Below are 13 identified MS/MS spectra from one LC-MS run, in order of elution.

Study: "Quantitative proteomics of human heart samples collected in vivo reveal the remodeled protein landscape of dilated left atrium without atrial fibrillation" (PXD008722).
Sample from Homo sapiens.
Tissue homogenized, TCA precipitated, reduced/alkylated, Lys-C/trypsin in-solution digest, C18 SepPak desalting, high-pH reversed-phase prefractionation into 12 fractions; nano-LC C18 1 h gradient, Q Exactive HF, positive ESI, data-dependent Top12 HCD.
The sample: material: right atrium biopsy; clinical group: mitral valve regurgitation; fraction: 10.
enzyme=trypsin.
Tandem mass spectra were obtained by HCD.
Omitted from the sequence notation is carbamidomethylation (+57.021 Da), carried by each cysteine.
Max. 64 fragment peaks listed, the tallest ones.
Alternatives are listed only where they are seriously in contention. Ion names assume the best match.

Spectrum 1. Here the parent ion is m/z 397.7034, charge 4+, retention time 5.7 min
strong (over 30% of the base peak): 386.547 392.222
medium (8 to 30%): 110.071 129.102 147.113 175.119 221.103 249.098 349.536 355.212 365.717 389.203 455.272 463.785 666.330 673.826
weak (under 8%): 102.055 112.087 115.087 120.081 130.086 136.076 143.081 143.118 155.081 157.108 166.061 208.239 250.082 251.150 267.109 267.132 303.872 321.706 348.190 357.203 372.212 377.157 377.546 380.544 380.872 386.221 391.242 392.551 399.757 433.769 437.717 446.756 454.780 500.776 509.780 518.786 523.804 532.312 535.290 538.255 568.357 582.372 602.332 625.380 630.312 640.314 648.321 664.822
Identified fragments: 147.113: y1 +K, 630.312: y10 2+, 673.826: y11 2+ +S, 143.081: b2 +AA, 129.102: y1-H2O, 130.086: y1-NH3, 664.822: y11-H2O 2+, 115.087: a2, 102.055: Imm-E, 110.071: Imm-H, 112.087: Imm-R-NH3
Likeliest peptide: AAVSSKDHTCEVRK (90%)
Calculated mass: 1586.7835 Da | From protein: Cardiomyopathy-associated protein 5 (CMYA5, Q8N3K9)

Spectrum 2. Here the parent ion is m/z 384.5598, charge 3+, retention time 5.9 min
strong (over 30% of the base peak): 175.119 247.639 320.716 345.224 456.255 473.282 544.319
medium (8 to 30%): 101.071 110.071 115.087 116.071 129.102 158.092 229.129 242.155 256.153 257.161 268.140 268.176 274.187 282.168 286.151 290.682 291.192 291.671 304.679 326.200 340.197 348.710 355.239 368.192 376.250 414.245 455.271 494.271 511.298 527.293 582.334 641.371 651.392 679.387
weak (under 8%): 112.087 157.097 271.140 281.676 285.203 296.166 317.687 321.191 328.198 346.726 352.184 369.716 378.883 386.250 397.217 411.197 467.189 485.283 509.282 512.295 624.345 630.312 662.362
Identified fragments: 175.119: y1 +R, 274.187: y2 +V, 345.224: y3 +A, 473.282: y4 +Q, 544.319: y5 +A, 641.371: y6 +P, 321.191: y6 2+, 369.716: y7 2+ +P, 285.203: b2 +KR, 414.245: b3 +E, 511.298: b4 +P, 256.153: b4 2+, 304.679: b5 2+ +P, 679.387: b6 +A, 340.197: b6 2+, 158.092: y1-NH3, 257.161: y2-NH3, 328.198: y3-NH3, 455.271: y4-H2O, 456.255: y4-NH3, 527.293: y5-NH3, 624.345: y6-NH3, 268.176: b2-NH3, 397.217: b3-NH3, 494.271: b4-NH3, 247.639: b4-NH3 2+, 296.166: b5-NH3 2+, 662.362: b6-NH3, 386.250: a3, 651.392: a6, 378.883: parent-NH3 3+, 268.140: int(RE-H2O), 271.140: int(AQA), 286.151: int(RE), 368.192: int(PAQA), 101.071: Imm-Q, 112.087: Imm-R-NH3
Likeliest peptide: KREPPAQAVR (99%)
Calculated mass: 1150.6571 Da | From protein: Striated muscle preferentially expressed protein kinase (SPEG, Q15772)

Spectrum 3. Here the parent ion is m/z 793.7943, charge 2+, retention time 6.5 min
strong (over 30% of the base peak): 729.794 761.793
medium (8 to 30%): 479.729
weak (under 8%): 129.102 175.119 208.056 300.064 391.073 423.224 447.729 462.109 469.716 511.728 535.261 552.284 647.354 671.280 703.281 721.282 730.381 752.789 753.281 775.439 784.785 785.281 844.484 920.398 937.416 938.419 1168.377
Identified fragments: 175.119: y1 +R, 511.728: y8 2+, 1168.377: b9, 479.729: y8-CH4SO 2+, 761.793: parent-CH4SO 2+, 784.785: parent-H2O 2+, 785.281: parent-NH3 2+
Likeliest peptide: CCEDGM(ox)RENPM(ox)R (90%)
Calculated mass: 1585.5742 Da | From protein: Complement C3 (C3, P01024)

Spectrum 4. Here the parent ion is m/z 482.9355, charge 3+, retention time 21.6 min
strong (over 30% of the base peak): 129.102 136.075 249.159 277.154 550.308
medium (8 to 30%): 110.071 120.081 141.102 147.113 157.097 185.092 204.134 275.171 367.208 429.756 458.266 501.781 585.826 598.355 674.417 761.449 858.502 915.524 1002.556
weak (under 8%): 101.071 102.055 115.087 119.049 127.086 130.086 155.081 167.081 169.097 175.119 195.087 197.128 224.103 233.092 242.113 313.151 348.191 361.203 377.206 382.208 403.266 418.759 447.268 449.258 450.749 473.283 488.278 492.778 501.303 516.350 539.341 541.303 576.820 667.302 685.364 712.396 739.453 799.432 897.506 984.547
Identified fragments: 147.113: y1 +K, 204.134: y2 +G, 275.171: y3 +A, 403.266: y4 +K, 516.350: y5 +L, 674.417: y7 +GT, 761.449: y8 +S, 858.502: y9 +P, 429.756: y9 2+, 915.524: y10 +G, 458.266: y10 2+, 1002.556: y11 +S, 501.781: y11 2+, 550.308: y12 2+ +P, 367.208: y12 3+, 585.826: y13 2+ +A, 277.154: b2 +YL, 348.191: b3 +A, 129.102: y1-H2O, 130.086: y1-NH3, 897.506: y10-H2O, 449.258: y10-H2O 2+, 984.547: y11-H2O, 492.778: y11-H2O 2+, 541.303: y12-H2O 2+, 576.820: y13-H2O 2+, 249.159: a2, 127.086: int(GP-CO), 141.102: int(AP-CO), 155.081: int(GP), 157.097: int(PS-CO), 167.081: int(PS-H2O), 169.097: int(AP), 185.092: int(PS), 224.103: int(PSG-H2O), 242.113: int(PSG), 313.151: int(APSG), 136.075: Imm-Y
Likeliest peptide: YLAPSGPSGTLKAGK (99%)
Calculated mass: 1445.7878 Da | From protein: Fascin (FSCN1, Q16658)

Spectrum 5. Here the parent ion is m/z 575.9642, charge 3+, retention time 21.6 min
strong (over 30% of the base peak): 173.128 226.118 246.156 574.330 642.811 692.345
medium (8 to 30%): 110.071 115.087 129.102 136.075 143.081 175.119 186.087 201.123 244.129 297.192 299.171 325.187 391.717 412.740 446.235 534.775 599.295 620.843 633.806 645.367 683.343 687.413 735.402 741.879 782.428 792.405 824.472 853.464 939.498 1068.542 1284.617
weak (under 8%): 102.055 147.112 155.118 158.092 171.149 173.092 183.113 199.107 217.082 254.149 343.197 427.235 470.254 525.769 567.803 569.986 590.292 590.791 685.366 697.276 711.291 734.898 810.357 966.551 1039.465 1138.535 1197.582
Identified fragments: 175.119: y1 +R, 246.156: y2 +A, 446.235: y4 +AE, 574.330: y5 +K, 687.413: y6 +L, 824.472: y7 +H, 412.740: y7 2+, 939.498: y8 +D, 470.254: y8 2+, 1068.542: y9 +E, 534.775: y9 2+, 1197.582: y10 +E, 599.295: y10 2+, 1284.617: y11 +S, 642.811: y11 2+, 692.345: y12 2+ +V, 741.879: y13 2+ +V, 792.405: y14 2+ +T, 143.081: b2 +AA, 244.129: b3 +T, 343.197: b4 +V, 1039.465: b10, 158.092: y1-NH3, 525.769: y9-H2O 2+, 590.292: y10-H2O 2+, 633.806: y11-H2O 2+, 683.343: y12-H2O 2+, 226.118: b3-H2O, 325.187: b4-H2O, 115.087: a2, 173.092: int(AT), 173.128: int(TV-CO), 183.113: int(TV-H2O), 201.123: int(TV), 217.082: int(SE), 102.055: Imm-E, 110.071: Imm-H, 590.791: y10-H2O 2+ 13C
Likeliest peptide: AATVVSEEDHLKAEAR (99%)
Calculated mass: 1724.8693 Da | From protein: Ryanodine receptor 2 (RYR2, Q92736)
Looks chimeric with: NALAHALQSAR [z=2] - 186.087: b2, 299.171: b3, 645.367: y6, 782.428: y7, 853.464: y8, 966.551: y9

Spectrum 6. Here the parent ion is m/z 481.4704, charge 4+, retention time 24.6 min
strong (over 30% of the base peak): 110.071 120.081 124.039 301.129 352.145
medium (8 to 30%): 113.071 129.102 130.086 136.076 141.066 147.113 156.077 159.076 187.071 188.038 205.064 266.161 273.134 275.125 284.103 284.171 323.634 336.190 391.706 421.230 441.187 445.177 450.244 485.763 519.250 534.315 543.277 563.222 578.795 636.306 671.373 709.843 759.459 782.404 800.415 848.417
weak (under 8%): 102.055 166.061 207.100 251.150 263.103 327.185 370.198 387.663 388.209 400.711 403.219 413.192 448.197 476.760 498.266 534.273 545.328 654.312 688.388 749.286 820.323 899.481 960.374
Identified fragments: 147.113: y1 +K, 284.171: y2 +H, 421.230: y3 +H, 534.315: y4 +L, 671.373: y5 +H, 336.190: y5 2+, 800.415: y6 +E, 400.711: y6 2+, 899.481: y7 +V, 450.244: y7 2+, 485.763: y8 2+ +A, 543.277: y9 2+ +D, 578.795: y10 2+ +A, 636.306: y11 2+ +D, 709.843: y12 2+ +F, 519.250: y13 3+ +H, 205.064: b2 +GM(ox), 129.102: y1-H2O, 130.086: y1-NH3, 266.161: y2-H2O, 403.219: y3-H2O, 782.404: y6-H2O, 391.706: y6-H2O 2+, 476.760: y8-H2O 2+, 534.273: y9-H2O 2+, 141.066: b2-CH4SO, 441.187: b4-CH4SO, 159.076: int(DA-CO), 187.071: int(DA), 251.150: int(HL), 263.103: int(FD), 273.134: int(YH-CO), 275.125: int(HH), 301.129: int(YH), 388.209: int(HLH), 448.197: int(YHF), 563.222: int(YHFD), 102.055: Imm-E, 110.071: Imm-H, 120.081: Imm-F, 136.076: Imm-Y
Likeliest peptide: GM(ox)YHFDADAVEHLHHK (99%)
Calculated mass: 1921.8530 Da | From protein: Nebulette (NEBL, O76041)

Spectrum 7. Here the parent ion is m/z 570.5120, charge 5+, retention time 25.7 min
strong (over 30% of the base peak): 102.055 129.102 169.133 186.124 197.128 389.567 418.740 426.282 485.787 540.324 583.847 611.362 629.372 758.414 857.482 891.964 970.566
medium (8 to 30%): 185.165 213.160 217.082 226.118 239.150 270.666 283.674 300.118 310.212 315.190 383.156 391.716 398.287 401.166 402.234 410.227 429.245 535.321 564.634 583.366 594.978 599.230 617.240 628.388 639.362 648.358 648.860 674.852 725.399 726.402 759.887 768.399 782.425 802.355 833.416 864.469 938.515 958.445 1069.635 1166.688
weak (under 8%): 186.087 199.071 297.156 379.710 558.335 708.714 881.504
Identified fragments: 402.234: y4, 558.335: y5 +R, 629.372: y6 +A, 315.190: y6 2+, 758.414: y7 +E, 379.710: y7 2+, 857.482: y8 +V, 429.245: y8 2+, 970.566: y9 +L, 485.787: y9 2+, 1069.635: y10 +V, 535.321: y10 2+, 1166.688: y11 +P, 583.847: y11 2+, 389.567: y11 3+, 891.964: y17 2+, 594.978: y17 3+, 708.714: y21 3+, 426.282: b4, 540.324: b5 +N, 270.666: b5 2+, 611.362: b6 +A, 725.399: b7 +N, 782.425: b8 +G, 391.716: b8 2+, 938.515: b10 +VG, 129.102: y1-H2O, 639.362: y12-H2O 2+, 239.150: b2-NH3, 864.469: b9-NH3, 674.852: b14-NH3 2+, 768.399: b16-H2O 2+, 833.416: b17-NH3 2+, 398.287: a4, 583.366: a6, 169.133: int(PV-CO), 185.165: int(VL-CO), 186.087: int(NA), 186.124: int(GK), 197.128: int(PV), 199.071: int(DT-H2O), 213.160: int(VL), 217.082: int(DT), 300.118: int(PSD), 310.212: int(PVL), 401.166: int(PSDT), 617.240: int(PSDTSE), 102.055: Imm-E
Likeliest peptide: VRAVNANGVGKPSDTSEPVLVEARPGTK (99%)
Calculated mass: 2847.5203 Da | From protein: Myomesin-2 (MYOM2, P54296)

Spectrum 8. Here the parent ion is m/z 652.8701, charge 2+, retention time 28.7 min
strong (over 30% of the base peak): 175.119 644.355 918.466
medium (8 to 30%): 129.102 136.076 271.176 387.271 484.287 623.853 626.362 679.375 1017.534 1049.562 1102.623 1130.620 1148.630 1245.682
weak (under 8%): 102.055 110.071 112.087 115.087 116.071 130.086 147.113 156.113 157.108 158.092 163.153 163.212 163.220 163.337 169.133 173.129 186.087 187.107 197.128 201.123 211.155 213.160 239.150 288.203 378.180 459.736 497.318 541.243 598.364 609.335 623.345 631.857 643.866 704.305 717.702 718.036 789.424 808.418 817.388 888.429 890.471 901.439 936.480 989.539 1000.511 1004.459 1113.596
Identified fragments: 175.119: y1 +R, 288.203: y2 +L, 387.271: y3 +V, 679.375: y5 +YE, 808.418: y6 +E, 936.480: y7 +Q, 1049.562: y8 +L, 1148.630: y9 +V, 497.318: b4, 626.362: b5 +E, 789.424: b6 +Y, 918.466: b7 +E, 459.736: b7 2+, 1017.534: b8 +V, 1130.620: b9 +L, 157.108: y1-H2O, 158.092: y1-NH3, 271.176: y2-NH3, 239.150: b2-NH3, 609.335: b5-NH3, 901.439: b7-NH3, 1000.511: b8-NH3, 1113.596: b9-NH3, 598.364: a5, 890.471: a7, 989.539: a8, 1102.623: a9, 643.866: parent-H2O 2+, 644.355: parent-NH3 2+, 213.160: int(VL), 102.055: Imm-E, 112.087: Imm-R-NH3, 136.076: Imm-Y
Likeliest peptide: RVLQEYEVLR (99%)
Calculated mass: 1303.7248 Da | From protein: Striated muscle preferentially expressed protein kinase (SPEG, Q15772)

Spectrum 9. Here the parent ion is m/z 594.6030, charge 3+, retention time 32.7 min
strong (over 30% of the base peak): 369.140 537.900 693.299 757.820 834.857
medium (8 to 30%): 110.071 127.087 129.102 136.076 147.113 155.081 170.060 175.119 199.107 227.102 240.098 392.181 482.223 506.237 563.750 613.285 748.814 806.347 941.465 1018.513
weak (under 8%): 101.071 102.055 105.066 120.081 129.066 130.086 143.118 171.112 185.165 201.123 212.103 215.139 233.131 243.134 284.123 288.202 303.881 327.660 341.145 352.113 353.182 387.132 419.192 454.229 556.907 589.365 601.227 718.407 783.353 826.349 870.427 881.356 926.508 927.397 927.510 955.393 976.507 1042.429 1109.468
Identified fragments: 175.119: y1 +R, 327.660: y4 2+ +CRY, 783.353: y5 +E, 392.181: y5 2+, 506.237: y7 2+ +ID, 563.750: y8 2+ +D, 613.285: y9 2+ +V, 693.299: y10 2+ +C, 757.820: y11 2+ +E, 806.347: y12 2+ +P, 537.900: y12 3+, 834.857: y13 2+ +G, 556.907: y13 3+, 171.112: b2 +IG, 881.356: y6-NH3, 1109.468: y8-NH3, 748.814: y11-H2O 2+, 826.349: y13-NH3 2+, 143.118: a2, 127.087: int(GP-CO), 155.081: int(GP), 199.107: int(PE-CO), 227.102: int(PE), 284.123: int(GPE), 387.132: int(PEC), 601.227: int(PECVD), 102.055: Imm-E, 136.076: Imm-Y
Likeliest peptide: IGPECVDIDECRYR (99%)
Calculated mass: 1780.7873 Da | From protein: EGF-containing fibulin-like extracellular matrix protein 2 (EFEMP2, O95967)

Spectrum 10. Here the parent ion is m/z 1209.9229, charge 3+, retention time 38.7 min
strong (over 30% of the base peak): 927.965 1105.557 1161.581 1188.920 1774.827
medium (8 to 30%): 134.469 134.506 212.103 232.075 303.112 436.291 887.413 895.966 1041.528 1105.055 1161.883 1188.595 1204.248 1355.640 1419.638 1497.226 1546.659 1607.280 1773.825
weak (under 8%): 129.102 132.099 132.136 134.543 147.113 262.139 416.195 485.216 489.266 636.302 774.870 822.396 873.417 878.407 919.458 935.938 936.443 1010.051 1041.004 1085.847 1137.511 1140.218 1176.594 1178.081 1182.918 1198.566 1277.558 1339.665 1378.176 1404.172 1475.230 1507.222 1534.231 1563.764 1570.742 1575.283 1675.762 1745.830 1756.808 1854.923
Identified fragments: 147.113: y1 +K, 262.139: y2 +D, 489.266: y4 +NL, 636.302: y5 +M(ox), 822.396: y7 +SV, 1137.511: y10 +GEE, 1419.638: y13 +PNA, 1854.923: y17, 927.965: y17 2+, 232.075: b2 +AC, 303.112: b3 +A, 416.195: b4 +L, 1277.558: b11, 1546.659: b14 +PGD, 1773.825: b16 +KV, 887.413: b16 2+, 935.938: b17 2+ +P, 1041.004: b19 2+ +PI, 1105.055: b20 2+ +K, 129.102: y1-H2O, 1355.640: y13-CH4SO, 895.966: y17-CH4SO 2+, 919.458: y17-NH3 2+, 485.216: b5-H2O, 1756.808: b16-NH3, 878.407: b16-H2O 2+, 1745.830: a16, 1204.248: parent-NH3 3+, 212.103: int(PN), 436.291: int(PPIK), 936.443: b17 2+ 13C, 1105.557: b20 2+ 13C, 1774.827: b16 13C
Likeliest peptide: ACALSIEESCRPGDKVPPIKPNAGEESVM(ox)NLDK (90%)
Calculated mass: 3626.7379 Da | From protein: Succinate dehydrogenase [ubiquinone] flavoprotein subunit, mitochondrial (SDHA, P31040)

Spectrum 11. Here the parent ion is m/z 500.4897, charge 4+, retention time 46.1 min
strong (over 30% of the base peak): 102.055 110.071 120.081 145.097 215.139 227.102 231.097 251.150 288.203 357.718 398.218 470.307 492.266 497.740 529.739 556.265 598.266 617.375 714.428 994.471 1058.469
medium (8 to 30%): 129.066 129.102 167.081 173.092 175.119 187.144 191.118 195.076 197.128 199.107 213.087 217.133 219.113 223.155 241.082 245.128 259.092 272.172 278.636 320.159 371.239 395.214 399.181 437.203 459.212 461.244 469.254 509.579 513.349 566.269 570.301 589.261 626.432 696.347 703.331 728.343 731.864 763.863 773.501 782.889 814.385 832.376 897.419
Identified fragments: 175.119: y1 +R, 459.212: y3 +HM(ox), 556.265: y4 +P, 278.636: y4 2+, 703.331: y5 +F, 832.376: y6 +E, 1058.469: y8 +PE, 529.739: y8 2+, 598.266: y9 2+ +H, 399.181: y9 3+, 728.343: y11 2+ +FL, 763.863: y12 2+ +A, 509.579: y12 3+, 814.385: y13 2+ +T, 259.092: b2 +EE, 395.214: y3-CH4SO, 492.266: y4-CH4SO, 897.419: y7-CH4SO, 994.471: y8-CH4SO, 497.740: y8-CH4SO 2+, 566.269: y9-CH4SO 2+, 589.261: y9-H2O 2+, 696.347: y11-CH4SO 2+, 731.864: y12-CH4SO 2+, 241.082: b2-H2O, 102.055: a1, 231.097: a2, 320.159: int(TAF), 398.218: int(FLH), 469.254: int(AFLH), 110.071: Imm-H, 120.081: Imm-F
Likeliest peptide: EELTAFLHPEEFPHM(ox)R (99%)
Calculated mass: 1997.9305 Da | From protein: Reticulocalbin-3 (RCN3, Q96D15)
Looks chimeric with: GDLPFVVPR [z=2] - 272.172: y2, 371.239: y3, 470.307: y4, 617.375: y5, 714.428: y6

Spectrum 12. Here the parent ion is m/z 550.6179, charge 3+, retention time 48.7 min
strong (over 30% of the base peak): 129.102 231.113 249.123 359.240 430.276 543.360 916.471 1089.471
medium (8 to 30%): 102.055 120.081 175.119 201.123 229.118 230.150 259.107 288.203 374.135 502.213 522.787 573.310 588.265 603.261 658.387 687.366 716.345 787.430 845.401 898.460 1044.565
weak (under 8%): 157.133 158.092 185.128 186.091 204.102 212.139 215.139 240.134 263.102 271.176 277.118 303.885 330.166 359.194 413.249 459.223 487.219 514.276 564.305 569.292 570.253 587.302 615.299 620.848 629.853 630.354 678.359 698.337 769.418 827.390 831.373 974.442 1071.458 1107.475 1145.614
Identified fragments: 175.119: y1 +R, 288.203: y2 +L, 359.240: y3 +A, 430.276: y4 +A, 543.360: y5 +L, 658.387: y6 +D, 787.430: y7 +E, 916.471: y8 +E, 1044.565: y9 +K, 522.787: y9 2+, 1145.614: y10 +T, 573.310: y10 2+, 629.853: y11 2+ +L, 687.366: y12 2+ +D, 277.118: b2 +EF, 1107.475: b9, 158.092: y1-NH3, 271.176: y2-NH3, 413.249: y4-NH3, 769.418: y7-H2O, 898.460: y8-H2O, 514.276: y9-NH3 2+, 564.305: y10-H2O 2+, 620.848: y11-H2O 2+, 678.359: y12-H2O 2+, 259.107: b2-H2O, 374.135: b3-H2O, 487.219: b4-H2O, 588.265: b5-H2O, 845.401: b7-H2O, 974.442: b8-H2O, 1089.471: b9-H2O, 102.055: a1, 249.123: a2, 157.133: int(LA-CO), 185.128: int(LA), 201.123: int(DL-CO), 212.139: int(TK-H2O), 215.139: int(LT), 229.118: int(DL), 230.150: int(TK), 263.102: int(FD), 330.166: int(DLT), 359.194: int(TKE), 502.213: int(KEED), 120.081: Imm-F, 630.354: y11 2+ 13C
Likeliest peptide: EFDLTKEEDLAALR (99%)
Calculated mass: 1648.8308 Da | From protein: Dynamin-like GTPase OPA1, mitochondrial (OPA1, O60313)

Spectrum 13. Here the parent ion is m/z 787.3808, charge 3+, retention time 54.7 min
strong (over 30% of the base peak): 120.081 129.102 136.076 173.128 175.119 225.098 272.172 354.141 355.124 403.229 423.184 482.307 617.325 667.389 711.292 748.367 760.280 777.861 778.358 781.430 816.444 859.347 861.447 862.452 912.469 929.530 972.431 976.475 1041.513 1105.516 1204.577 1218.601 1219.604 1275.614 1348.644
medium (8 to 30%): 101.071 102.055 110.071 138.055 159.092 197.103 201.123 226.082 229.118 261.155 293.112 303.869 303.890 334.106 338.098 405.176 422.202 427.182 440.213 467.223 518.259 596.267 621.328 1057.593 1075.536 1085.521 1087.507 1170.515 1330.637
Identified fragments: 175.119: y1 +R, 272.172: y2 +P, 482.307: y4 +PL, 667.389: y6 +GQ, 781.430: y7 +N, 912.469: y8 +M, 1041.513: y9 +E, 1204.577: y10 +Y, 1275.614: y11 +A, 334.106: b3 +AM(ox)D, 760.280: b7, 859.347: b8 +V, 972.431: b9 +L, 1085.521: b10 +L, 427.182: int(PEAE), 101.071: Imm-Q, 102.055: Imm-E, 136.076: Imm-Y
Likeliest peptide: AM(ox)DPEAEVLLAYEMNGQPLPR (99%)
Calculated mass: 2359.1188 Da | From protein: Sulfite oxidase, mitochondrial (SUOX, P51687)